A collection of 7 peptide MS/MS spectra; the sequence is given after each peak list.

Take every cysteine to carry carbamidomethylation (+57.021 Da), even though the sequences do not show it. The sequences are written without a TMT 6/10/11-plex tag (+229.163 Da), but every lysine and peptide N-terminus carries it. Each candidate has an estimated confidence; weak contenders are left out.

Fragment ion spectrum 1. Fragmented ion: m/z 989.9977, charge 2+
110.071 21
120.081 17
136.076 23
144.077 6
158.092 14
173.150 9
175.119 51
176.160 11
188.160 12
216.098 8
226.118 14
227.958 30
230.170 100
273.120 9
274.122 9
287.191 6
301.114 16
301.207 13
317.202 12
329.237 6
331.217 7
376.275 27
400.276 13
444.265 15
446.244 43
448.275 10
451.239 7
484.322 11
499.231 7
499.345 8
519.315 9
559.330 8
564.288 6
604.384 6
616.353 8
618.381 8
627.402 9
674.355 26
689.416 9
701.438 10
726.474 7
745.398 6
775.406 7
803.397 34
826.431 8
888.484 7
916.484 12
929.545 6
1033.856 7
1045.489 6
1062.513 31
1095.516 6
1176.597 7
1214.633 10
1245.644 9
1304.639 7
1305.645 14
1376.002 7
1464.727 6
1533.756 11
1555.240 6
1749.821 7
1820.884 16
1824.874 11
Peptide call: TDIDEIPGALCGFQGR isolated at M+1
Match confidence: confident
Assigned peaks:
175.12,y1
564.29,y5
1062.51,y10
1304.64,y12
331.22,b1
446.24,b2
559.33,b3
674.36,b4
803.40,b5
916.48,b6
158.09,y1-NH3
1045.49,y10-NH3
775.41,a5
888.48,a6
226.12,internal-PGA
499.23,internal-PGALC
120.08,immonium F
230.17,cleaved tag
1305.65,y12 isotope

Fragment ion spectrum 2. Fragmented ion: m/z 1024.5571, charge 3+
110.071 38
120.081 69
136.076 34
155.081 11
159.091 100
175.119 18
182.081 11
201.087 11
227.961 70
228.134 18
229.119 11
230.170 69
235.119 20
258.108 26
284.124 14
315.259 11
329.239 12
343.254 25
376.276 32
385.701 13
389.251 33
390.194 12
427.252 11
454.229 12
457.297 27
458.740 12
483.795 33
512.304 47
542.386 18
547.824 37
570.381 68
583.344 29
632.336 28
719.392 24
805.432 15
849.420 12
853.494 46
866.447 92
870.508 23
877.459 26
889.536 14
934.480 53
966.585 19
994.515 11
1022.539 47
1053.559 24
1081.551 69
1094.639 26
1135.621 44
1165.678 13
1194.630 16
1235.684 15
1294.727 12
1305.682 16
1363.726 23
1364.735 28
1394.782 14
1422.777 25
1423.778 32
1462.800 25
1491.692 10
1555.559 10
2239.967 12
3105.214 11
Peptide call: INLPGELGAAEGAWVEVIGVPHGADTLR isolated at M+1
Match confidence: confident
Assigned peaks:
175.12,y1
389.25,y3
632.34,y6
866.45,y8
1022.54,y10
1135.62,y11
1363.73,y13
1462.80,y14
343.25,b1
457.30,b2
570.38,b3
853.49,b6
966.59,b7
1094.64,b9
1165.68,b10
1294.73,b11
1422.78,b13
849.42,y8-NH3
315.26,a1
542.39,a3
1394.78,a13
155.08,internal-PG
201.09,internal-AE
228.13,internal-NL
229.12,internal-VE
235.12,internal-PH
258.11,internal-AEG
284.12,internal-PGE
454.23,internal-PGELG
110.07,immonium H
159.09,immonium W
230.17,cleaved tag
1364.74,y13 isotope
1423.78,b13 isotope

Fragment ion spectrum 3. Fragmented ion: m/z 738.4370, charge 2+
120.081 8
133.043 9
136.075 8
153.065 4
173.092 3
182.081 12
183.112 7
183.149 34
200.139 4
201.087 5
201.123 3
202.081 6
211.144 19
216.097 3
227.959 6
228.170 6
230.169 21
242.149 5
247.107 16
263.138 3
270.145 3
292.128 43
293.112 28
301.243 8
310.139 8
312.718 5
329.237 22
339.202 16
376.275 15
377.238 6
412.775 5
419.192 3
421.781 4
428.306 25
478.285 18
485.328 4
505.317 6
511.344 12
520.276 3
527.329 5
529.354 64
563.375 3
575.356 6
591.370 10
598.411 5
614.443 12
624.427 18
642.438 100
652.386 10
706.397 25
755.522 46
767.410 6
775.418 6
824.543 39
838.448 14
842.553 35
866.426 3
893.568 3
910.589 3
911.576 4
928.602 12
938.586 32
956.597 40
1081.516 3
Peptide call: VVTIISNPLQY
Match confidence: confident
Assigned peaks:
182.08,y1
310.14,y2
520.28,y4
329.24,b1
428.31,b2
529.35,b3
642.44,b4
755.52,b5
842.55,b6
956.60,b7
292.13,y2-H2O
293.11,y2-NH3
511.34,b3-H2O
624.43,b4-H2O
824.54,b6-H2O
938.59,b7-H2O
301.24,a1
614.44,a4
928.60,a7
183.11,internal-VT-H2O
183.15,internal-PL-CO
201.12,internal-VT
202.08,internal-SN
211.14,internal-PL
242.15,internal-LQ
339.20,internal-PLQ
136.08,immonium Y
230.17,cleaved tag

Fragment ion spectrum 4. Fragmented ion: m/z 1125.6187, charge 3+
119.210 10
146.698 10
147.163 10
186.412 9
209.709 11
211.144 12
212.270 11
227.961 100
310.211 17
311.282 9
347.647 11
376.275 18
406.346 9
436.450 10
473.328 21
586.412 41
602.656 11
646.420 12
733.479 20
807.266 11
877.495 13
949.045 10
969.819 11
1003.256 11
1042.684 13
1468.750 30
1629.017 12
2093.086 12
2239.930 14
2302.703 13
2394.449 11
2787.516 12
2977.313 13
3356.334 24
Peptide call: LSLNGYLEFSDPPEYLTYPLVFPIK isolated at M+1
Match confidence: fairly confident
Assigned peaks:
376.28,y1
586.41,y3
733.48,y4
1042.68,y7
877.50,b6
1468.75,b11
310.21,internal-PLV

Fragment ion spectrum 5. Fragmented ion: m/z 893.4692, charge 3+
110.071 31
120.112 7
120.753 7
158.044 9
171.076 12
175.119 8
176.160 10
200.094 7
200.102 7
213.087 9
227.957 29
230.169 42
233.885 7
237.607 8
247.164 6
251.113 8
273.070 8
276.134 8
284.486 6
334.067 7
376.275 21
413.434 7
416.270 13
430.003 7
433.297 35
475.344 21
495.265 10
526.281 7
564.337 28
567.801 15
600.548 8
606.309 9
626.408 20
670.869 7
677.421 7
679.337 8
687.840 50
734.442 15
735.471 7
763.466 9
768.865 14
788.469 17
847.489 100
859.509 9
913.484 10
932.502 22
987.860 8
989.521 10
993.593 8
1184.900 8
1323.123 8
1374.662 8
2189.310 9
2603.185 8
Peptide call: SVPIHCQTEPDVPEAPTDVK isolated at M+1
Match confidence: fairly confident
Assigned peaks:
376.28,y1
475.34,y2
788.47,y5
859.51,y6
416.27,b2
626.41,b4
763.47,b5
526.28,b7++
567.80,b8-H2O++
735.47,a5
110.07,immonium H
230.17,cleaved tag

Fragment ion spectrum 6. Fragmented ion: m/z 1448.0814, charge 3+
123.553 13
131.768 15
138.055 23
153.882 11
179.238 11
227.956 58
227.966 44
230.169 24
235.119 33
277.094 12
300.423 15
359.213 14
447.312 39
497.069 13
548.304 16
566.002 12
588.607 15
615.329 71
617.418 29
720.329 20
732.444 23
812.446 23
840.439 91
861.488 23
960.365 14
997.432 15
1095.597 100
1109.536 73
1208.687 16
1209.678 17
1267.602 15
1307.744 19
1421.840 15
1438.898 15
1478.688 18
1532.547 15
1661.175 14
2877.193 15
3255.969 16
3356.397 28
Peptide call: EQQPQPGDPANSSSTGQGPESTVVEAIIVLPHEDAVAK isolated at M+1
Match confidence: fairly confident
Assigned peaks:
447.31,y2
617.42,y4
732.44,y5
861.49,y6
1095.60,y8
548.30,y8++
1208.69,y9
1307.74,y10
359.21,b1
615.33,b3
840.44,b5
1109.54,b8
812.45,a5
235.12,internal-PH
230.17,cleaved tag

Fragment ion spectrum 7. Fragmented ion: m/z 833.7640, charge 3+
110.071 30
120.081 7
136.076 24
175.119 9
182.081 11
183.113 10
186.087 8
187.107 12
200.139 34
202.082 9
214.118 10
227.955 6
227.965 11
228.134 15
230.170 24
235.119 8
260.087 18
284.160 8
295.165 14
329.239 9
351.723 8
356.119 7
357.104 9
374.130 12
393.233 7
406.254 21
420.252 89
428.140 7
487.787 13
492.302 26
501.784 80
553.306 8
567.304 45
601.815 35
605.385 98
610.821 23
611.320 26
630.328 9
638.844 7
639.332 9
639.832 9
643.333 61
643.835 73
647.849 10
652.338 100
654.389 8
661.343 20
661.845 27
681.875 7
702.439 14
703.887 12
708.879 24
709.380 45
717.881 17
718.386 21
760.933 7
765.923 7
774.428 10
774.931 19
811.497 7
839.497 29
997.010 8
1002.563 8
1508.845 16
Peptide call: VYLPHYMSTLLANSGDVNLY
Match confidence: confident
Assigned peaks:
182.08,y1
295.17,y2
329.24,b1
492.30,b2
605.39,b3
702.44,b4
839.50,b5
420.25,b5++
1002.56,b6
501.78,b6++
567.30,b7++
610.82,b8++
661.34,b9++
717.88,b10++
774.43,b11++
601.82,b8-H2O++
652.34,b9-H2O++
708.88,b10-H2O++
811.50,a5
186.09,internal-AN
200.14,internal-NL-CO
202.08,internal-NS
214.12,internal-VN
228.13,internal-NL
235.12,internal-PH
260.09,internal-SGD
374.13,internal-NSGD
110.07,immonium H
136.08,immonium Y
230.17,cleaved tag
611.32,b8++ isotope
661.85,b9++ isotope
718.39,b10++ isotope

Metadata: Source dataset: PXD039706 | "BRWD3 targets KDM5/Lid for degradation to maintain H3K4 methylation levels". The sample was sourced from Drosophila melanogaster. The sample: material: embryos; time: 18-24 h after egg laying; extract: anti-HA immunoprecipitation; mixed conditions: BRWD3-HA IP and Oregon-R control IP, 3 replicates each. Peptides were produced with trypsin as the protease. Instrument = Orbitrap Fusion; fragmentation = HCD.